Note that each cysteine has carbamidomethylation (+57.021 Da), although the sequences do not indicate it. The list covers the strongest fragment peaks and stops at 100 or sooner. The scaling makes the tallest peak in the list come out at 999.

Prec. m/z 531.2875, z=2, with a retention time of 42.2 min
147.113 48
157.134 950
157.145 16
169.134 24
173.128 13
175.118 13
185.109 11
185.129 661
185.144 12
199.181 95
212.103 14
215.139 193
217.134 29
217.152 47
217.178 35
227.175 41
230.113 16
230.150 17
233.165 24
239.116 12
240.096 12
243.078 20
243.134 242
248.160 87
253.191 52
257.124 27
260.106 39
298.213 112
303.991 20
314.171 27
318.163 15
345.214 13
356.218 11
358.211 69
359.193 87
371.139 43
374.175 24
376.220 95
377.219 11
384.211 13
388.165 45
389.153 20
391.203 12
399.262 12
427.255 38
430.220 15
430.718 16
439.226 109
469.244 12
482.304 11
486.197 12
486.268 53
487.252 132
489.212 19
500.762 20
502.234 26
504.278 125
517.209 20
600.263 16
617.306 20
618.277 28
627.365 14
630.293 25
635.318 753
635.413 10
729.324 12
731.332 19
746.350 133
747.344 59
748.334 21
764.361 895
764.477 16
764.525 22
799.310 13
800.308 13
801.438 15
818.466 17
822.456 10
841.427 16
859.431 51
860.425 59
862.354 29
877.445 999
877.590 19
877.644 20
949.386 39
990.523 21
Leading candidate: ALLEMQQTK
Confidence in the match: 0.99
Modified residues: none
Molecular formula: C45H80N12O15S
Monoisotopic mass: 1060.5587 Da
Cleavages seen: 8 of 8
Peak identities:
ion	m/z
y1	147.113
a2	157.134
b2	185.129
internal LL-CO	199.181
internal QT-H2O	212.103
internal LE-CO	215.139
internal LL	227.175
internal QT	230.113
y2-H2O	230.150
internal LE	243.134
y2	248.160
internal QQ	257.124
internal MQ	260.106
b3	298.213
y5^2	318.163
internal LLE	356.218
y3-H2O	358.211
y3-NH3	359.193
y6-NH3^2	374.175
y3	376.220
internal MQQ	388.165
a4	399.262
b4	427.255
y7-H2O^2	430.220
y7^2	439.226
y4-H2O	486.268
y4-NH3	487.252
internal MQQT	489.212
internal LEMQ	502.234
y4	504.278
internal EMQQ	517.209
y5-H2O	617.306
y5	635.318
y6-H2O	746.350
y6	764.361
y7-H2O	859.431
y7-NH3	860.425
y7	877.445
y8	990.523

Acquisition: The specimen is from Bos taurus. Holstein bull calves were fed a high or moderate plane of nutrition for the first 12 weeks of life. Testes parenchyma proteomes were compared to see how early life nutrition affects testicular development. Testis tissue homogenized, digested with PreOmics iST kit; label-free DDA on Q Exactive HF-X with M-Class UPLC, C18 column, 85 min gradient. Recorded for this sample: material: testes parenchyma. Protease: trypsin. Peptide fragmentation: HCD.